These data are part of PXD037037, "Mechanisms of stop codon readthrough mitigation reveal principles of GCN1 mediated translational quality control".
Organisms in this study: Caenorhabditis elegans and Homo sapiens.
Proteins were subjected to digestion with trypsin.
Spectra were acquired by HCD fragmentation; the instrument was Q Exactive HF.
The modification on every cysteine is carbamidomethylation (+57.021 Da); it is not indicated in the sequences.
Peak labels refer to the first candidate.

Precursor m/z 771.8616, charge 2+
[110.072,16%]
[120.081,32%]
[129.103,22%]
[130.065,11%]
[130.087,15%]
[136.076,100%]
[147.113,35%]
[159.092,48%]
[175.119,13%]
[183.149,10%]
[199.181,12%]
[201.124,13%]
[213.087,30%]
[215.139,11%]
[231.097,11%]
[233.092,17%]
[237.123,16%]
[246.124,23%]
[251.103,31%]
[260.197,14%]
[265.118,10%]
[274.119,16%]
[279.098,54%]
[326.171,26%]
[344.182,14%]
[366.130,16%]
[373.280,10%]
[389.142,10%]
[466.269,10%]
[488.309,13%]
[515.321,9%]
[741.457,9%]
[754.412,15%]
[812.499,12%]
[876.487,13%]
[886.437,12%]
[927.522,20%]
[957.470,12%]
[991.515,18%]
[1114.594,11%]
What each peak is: {"y1": 147.113, "y2": 260.197, "y3": 373.280, "y4": 488.309, "y8": 876.487, "y9": 991.515, "b2": 279.098, "b3": 366.130, "y1-H2O": 129.103, "y1-NH3": 130.087, "a2": 251.103, "internal SW-CO": 246.124, "internal SW": 274.119, "Imm-Y": 136.076, "Imm-W": 159.092}
Best candidate: YDSWDAAM[Oxidation]VDLLK - 99%
Mods: oxidation on M8
Chemical formula: C69H103N15O23S
Precursor error: +0.9 ppm
Source protein: C-type LECtin (hrg-11.2, Q19853)
Position in protein: 478-490
Protein's organism: Caenorhabditis elegans
Measured neutral mass: 1541.709 Da
Further peaks fit a co-eluting peptide: ETLLQAGSFETFAK (2+), giving b2 231.097, b3 344.182, y4 466.269, y8 886.437, y9 957.470